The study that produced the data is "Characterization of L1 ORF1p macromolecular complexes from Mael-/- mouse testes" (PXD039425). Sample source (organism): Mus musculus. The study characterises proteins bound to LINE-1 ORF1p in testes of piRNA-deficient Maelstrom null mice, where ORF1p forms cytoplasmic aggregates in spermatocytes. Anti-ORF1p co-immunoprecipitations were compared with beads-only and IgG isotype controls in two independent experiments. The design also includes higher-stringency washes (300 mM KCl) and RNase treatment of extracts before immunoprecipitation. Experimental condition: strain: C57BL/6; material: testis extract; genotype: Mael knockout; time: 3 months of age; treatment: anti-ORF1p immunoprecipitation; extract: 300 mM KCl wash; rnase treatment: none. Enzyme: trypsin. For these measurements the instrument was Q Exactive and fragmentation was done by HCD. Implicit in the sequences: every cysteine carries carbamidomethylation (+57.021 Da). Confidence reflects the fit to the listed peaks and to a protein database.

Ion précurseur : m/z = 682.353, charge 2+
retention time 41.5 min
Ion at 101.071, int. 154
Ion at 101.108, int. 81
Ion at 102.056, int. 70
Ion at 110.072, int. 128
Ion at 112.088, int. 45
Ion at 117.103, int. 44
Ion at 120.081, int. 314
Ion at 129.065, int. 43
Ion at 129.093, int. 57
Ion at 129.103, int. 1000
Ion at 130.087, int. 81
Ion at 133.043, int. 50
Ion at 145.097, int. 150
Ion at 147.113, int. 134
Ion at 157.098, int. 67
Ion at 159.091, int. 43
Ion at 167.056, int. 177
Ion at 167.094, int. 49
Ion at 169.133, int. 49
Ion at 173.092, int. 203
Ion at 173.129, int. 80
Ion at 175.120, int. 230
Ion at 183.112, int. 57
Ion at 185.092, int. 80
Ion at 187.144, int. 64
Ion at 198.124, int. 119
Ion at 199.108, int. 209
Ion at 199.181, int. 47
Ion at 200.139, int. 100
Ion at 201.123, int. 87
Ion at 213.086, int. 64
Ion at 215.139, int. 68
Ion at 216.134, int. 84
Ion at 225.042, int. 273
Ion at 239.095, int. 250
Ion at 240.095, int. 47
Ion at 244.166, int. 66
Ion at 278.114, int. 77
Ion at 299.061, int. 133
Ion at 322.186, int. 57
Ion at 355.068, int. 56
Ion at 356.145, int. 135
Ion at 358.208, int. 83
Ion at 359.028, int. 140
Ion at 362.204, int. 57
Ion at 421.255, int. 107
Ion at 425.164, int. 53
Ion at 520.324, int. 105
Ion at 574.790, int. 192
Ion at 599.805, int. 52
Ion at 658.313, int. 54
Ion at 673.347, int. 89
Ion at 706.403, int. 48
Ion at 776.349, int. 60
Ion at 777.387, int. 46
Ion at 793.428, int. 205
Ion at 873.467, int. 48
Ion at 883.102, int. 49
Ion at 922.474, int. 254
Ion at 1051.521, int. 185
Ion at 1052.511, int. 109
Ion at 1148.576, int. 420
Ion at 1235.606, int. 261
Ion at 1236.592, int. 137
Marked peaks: y1 (175.120), y2 (322.186), y3 (421.255), y4 (520.324), y5 (706.403), y6 (793.428), y7 (922.474), y8 (1051.521), y9 (1148.576), y9^2+ (574.790), y10 (1235.606), b2 (216.134), b2-H2O (198.124), b2-NH3 (199.108), a1 (101.108), parent-H2O^2+ (673.347), PEE internal (356.145), E immonium (102.056), R-NH3 immonium (112.088), F immonium (120.081), W immonium (159.091)
Sequence: KSPEESWVVFR
Match probability: 0.99
PTMs: none
Theoretical neutral mass: 1362.6932 Da
Matched intensity: 40%
Protein: Sorting nexin-16 (Snx16, Q8C080)
Protein positions: 133-143
Taxon: Mus musculus
Observed mass: 1362.691 Da